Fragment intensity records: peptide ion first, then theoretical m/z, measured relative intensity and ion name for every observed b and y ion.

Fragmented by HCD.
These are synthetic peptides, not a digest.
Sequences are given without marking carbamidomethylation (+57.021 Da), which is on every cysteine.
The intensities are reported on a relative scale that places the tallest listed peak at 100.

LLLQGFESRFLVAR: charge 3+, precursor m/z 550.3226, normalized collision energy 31
175.119	3	y1
227.175	22	b2
340.259	2	b3
424.759	5	y7(2+)
489.280	2	y8(2+)
562.814	3	y9(2+)
591.325	43	y10(2+)
655.354	46	y11(2+)
711.896	100	y12(2+)
768.438	17	y13(2+)

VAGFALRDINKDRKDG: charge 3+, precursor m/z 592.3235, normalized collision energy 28
171.113	22	b2
228.134	7	b3
375.203	2	b4
473.259	8	y8(2+)
475.262	4	y4
665.365	5	y11(2+)
700.884	20	y12(2+)
718.384	4	y6
774.418	11	y13(2+)
802.929	100	y14(2+)
830.452	9	b8
832.427	5	y7
838.447	69	y15(2+)

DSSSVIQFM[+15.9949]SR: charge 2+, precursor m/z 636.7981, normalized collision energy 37
175.119	29	y1
203.066	90	b2
262.151	24	y2
290.098	10	b3
377.130	14	b4
399.202	2	y6(2+)
409.186	19	y3
476.199	5	b5
492.253	69	y8(2+)
556.255	60	y4
684.313	83	y5
797.397	100	y6
896.466	21	y7
983.498	12	y8
1070.530	5	y9

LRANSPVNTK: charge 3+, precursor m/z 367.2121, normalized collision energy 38
147.113	44	y1
248.160	65	y2
270.192	33	b2
279.666	19	y5(2+)
341.230	19	b3
362.203	60	y3
455.272	100	b4
461.272	44	y4
542.305	37	b5
558.325	24	y5

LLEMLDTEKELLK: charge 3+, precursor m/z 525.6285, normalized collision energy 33
147.113	72	y1
227.175	72	b2
260.197	36	y2
356.218	12	b3
373.281	17	y3
430.758	16	y7(2+)
487.258	2	b4
488.271	19	y8(2+)
502.324	13	y4
544.814	47	y9(2+)
610.334	56	y10(2+)
630.419	18	y5
658.344	3	b11(2+)
674.855	100	y11(2+)
731.397	44	y12(2+)
759.461	13	y6
860.509	28	y7
975.536	53	y8
1088.620	32	y9
1202.597	10	b10
1219.660	8	y10
1315.681	2	b11